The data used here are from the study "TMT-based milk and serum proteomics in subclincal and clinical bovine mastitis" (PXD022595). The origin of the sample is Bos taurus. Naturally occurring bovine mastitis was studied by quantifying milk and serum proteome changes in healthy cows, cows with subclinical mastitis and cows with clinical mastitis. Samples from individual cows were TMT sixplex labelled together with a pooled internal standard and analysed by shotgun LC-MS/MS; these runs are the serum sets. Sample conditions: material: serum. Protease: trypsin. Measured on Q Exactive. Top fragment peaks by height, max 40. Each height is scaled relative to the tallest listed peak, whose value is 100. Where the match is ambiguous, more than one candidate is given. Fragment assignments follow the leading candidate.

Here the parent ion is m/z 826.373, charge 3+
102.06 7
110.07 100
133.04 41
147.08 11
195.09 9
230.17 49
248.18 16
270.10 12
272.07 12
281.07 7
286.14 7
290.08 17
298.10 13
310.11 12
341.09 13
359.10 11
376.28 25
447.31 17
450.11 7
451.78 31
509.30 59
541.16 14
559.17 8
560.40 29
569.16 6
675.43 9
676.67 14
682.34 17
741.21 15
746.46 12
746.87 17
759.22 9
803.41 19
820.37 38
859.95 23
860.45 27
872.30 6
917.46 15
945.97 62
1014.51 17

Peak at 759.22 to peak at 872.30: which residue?
Taking the difference yields 113.08, in agreement with leucine or isoleucine (L/I), residue mass 113.08.

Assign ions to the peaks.
| m/z | ion |
|---|---|
| 376.28 | y1 +K[+229.1629] |
| 447.31 | y2 +A |
| 560.40 | y3 +L |
| 675.43 | y4 +D |
| 746.46 | y5 +A |
| 451.78 | y6++ +R |
| 509.30 | y7++ +D |
| 682.34 | y10++ +C[+57.0215]AD |
| 746.87 | y11++ +E |
| 803.41 | y12++ +L |
| 859.95 | y13++ +L |
| 917.46 | y14++ +D |
| 945.97 | y15++ +G |
| 1014.51 | y16++ +H |
| 676.67 | y16+++ |
| 290.08 | b2 +EC[+57.0215] |
| 450.11 | b3 +C[+57.0215] |
| 759.22 | b6 +HGD |
| 872.30 | b7 +L |
| 272.07 | b2-H2O |
| 569.16 | b4-H2O |
| 741.21 | b6-H2O |
| 102.06 | a1 |
| 820.37 | prec-H2O+++ |
| 195.09 | internal HG |
| 270.10 | internal C[+57.0215]H-CO |
| 286.14 | internal GDL |
| 298.10 | internal C[+57.0215]H |
| 310.11 | internal HGD |
| 110.07 | imm. H |
| 133.04 | imm. C(cam) |
| 230.17 | intact tag |
| 860.45 | y13++ isotope |

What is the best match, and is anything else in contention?
EC[+57.0215]C[+57.0215]HGDLLEC[+57.0215]ADDRADLAK[+229.1629], 0.99